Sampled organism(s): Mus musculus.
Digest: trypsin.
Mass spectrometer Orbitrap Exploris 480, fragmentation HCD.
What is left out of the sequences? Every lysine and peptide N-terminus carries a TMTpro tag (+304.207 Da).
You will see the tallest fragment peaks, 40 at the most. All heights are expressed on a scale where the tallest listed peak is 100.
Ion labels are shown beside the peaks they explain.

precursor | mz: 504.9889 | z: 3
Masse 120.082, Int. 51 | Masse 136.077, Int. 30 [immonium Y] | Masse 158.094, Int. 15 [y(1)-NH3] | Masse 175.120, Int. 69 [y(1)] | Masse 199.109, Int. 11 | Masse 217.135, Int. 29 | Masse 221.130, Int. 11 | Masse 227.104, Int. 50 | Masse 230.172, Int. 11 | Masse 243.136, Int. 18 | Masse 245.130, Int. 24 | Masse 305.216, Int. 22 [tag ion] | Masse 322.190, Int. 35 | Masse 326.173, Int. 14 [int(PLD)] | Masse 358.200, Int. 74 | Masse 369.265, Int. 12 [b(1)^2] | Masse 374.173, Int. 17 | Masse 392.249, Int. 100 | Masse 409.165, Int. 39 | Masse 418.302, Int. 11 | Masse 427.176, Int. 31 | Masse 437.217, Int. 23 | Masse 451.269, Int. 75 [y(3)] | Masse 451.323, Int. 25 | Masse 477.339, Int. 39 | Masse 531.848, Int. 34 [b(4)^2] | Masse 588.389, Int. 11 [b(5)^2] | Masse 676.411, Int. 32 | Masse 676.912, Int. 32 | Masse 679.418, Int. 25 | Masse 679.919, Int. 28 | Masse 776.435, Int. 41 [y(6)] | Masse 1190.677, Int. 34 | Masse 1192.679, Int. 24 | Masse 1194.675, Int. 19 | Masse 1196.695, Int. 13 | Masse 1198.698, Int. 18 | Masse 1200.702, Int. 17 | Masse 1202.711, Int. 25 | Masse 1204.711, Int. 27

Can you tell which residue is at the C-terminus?
Arginine, symbol R.

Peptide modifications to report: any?
The answer is no.

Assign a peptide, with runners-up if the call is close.
KPLDLYR (0.95)